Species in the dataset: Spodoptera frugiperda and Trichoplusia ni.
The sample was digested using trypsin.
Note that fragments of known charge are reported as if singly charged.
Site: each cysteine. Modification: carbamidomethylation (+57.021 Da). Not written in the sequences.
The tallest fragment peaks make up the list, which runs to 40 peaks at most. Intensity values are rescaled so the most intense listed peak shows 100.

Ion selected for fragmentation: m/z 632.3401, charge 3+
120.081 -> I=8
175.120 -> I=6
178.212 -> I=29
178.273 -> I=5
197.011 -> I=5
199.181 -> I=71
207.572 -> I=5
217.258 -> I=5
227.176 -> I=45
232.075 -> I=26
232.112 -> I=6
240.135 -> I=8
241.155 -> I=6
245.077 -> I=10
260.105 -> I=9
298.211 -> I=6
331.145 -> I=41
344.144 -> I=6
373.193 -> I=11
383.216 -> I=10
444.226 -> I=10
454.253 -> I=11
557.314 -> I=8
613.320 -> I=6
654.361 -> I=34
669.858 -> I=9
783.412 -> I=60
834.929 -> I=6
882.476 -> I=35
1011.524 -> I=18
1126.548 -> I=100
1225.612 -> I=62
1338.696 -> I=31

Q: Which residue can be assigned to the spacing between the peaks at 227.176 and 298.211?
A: The observed gap, 71.035, agrees with the residue mass of alanine (A), 71.037.

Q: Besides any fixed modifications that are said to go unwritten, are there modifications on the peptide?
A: No, none.

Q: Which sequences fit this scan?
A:
  LLACVLVDEVESLAHAR (confident, 99%)

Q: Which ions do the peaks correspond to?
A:
* 175.120 = y1
* 383.216 = y3
* 454.253 = y4
* 654.361 = y6
* 783.412 = y7
* 882.476 = y8
* 1011.524 = y9
* 1126.548 = y10
* 1225.612 = y11
* 613.320 = y11^2
* 1338.696 = y12
* 669.858 = y12^2
* 834.929 = y15^2
* 227.176 = b2
* 298.211 = b3
* 557.314 = b5
* 199.181 = a2
* 232.075 = internal-AC
* 232.112 = internal-CV-CO
* 245.077 = internal-DE
* 260.105 = internal-CV
* 331.145 = internal-ACV
* 344.144 = internal-VDE
* 373.193 = internal-CVL
* 444.226 = internal-LACV